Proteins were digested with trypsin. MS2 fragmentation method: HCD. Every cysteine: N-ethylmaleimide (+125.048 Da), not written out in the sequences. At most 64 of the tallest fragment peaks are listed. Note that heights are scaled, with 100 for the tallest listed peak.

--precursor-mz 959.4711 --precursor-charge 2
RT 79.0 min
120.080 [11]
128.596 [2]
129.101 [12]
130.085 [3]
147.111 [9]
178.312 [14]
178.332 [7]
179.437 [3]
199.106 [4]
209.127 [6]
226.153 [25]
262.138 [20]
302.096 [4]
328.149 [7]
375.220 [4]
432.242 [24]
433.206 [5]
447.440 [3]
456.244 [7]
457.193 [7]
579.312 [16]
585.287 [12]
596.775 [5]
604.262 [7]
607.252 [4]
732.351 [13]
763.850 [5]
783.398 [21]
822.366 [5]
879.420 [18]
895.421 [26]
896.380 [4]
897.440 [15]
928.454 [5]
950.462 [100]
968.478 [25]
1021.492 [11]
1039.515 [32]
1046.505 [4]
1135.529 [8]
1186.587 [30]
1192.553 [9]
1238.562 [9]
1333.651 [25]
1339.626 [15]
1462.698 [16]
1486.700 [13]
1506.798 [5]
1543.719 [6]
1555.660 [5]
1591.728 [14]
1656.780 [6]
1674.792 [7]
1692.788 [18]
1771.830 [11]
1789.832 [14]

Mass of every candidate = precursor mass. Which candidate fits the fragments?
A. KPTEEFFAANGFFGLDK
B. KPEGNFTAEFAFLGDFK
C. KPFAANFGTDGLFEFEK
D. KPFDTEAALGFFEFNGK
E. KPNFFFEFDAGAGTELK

A = KPTEEFFAANGFFGLDK. How many b and y ions match? 31 for A, 10 for B, 6 for C, 6 for D and 6 for E.

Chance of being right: 0.99
Matched peaks: 950.462 -> b8, 1039.515 -> y10, 1186.587 -> y11, 895.421 -> y16²⁺, 968.478 -> y9, 1333.651 -> y12, 226.153 -> b2, 432.242 -> y4, 783.398 -> y7, 262.138 -> y2, 879.420 -> b7, 1692.788 -> y15, 1462.698 -> y13, 579.312 -> y5, 897.440 -> y8, 1339.626 -> b12, 1789.832 -> y16, 1591.728 -> y14, 732.351 -> b6, 1486.700 -> b13, 129.101 -> y1-H2O, 585.287 -> b5, 1771.830 -> b16, 120.080 -> imm F, 1021.492 -> b9, 147.111 -> y1, 1192.553 -> b11, 1135.529 -> b10, 328.149 -> int PTE, 457.193 -> int PTEE, 1674.792 -> y15-H2O, 604.262 -> int PTEEF, 456.244 -> b4, 1656.780 -> b15, 209.127 -> b2-NH3, 1543.719 -> b14, 763.850 -> b14-NH3²⁺, 433.206 -> int FGLD, 596.775 -> b11²⁺, 199.106 -> int PT, 375.220 -> y3, 130.085 -> y1-NH3